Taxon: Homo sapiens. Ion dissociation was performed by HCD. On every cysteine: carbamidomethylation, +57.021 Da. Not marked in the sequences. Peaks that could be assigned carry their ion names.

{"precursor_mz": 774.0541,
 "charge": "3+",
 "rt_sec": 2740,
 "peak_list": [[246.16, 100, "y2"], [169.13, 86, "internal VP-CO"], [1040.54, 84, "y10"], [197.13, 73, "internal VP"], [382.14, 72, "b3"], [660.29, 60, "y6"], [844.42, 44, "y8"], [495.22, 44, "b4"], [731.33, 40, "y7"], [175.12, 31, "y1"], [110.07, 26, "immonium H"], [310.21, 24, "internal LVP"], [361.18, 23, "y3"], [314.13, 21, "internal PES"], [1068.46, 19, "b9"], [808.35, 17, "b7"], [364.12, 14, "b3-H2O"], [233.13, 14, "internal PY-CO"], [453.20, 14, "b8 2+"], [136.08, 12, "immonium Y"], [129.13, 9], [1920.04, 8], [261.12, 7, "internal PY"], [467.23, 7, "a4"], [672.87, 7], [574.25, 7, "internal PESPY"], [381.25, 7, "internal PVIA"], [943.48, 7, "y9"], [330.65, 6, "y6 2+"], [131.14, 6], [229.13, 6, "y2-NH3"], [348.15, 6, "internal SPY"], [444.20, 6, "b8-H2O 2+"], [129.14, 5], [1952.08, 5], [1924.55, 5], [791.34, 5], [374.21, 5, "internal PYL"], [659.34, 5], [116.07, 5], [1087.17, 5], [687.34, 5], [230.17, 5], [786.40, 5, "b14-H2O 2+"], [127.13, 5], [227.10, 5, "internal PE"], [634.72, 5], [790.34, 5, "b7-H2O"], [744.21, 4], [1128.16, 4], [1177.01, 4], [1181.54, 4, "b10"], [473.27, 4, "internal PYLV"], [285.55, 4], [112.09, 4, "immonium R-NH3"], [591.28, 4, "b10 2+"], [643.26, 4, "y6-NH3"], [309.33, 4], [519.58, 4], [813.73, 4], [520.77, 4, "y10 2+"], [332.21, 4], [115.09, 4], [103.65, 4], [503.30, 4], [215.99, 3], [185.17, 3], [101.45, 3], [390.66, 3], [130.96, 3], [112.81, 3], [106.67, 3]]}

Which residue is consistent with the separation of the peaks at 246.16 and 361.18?
The peaks are 115.02 apart, matching aspartate (D) with residue mass 115.03.

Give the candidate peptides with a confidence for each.
1. DEHIPESPYLVPVIAPSDDAR, probability 0.99

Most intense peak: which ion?
You are looking at y2 at m/z 246.16, which corresponds to the last 2 residues (AR), charge 1+.

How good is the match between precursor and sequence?
Calculated m/z 774.0534 implies an error of +0.9 ppm.

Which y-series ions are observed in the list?
y1, y2, y3, y6, y7, y8, y9 and y10.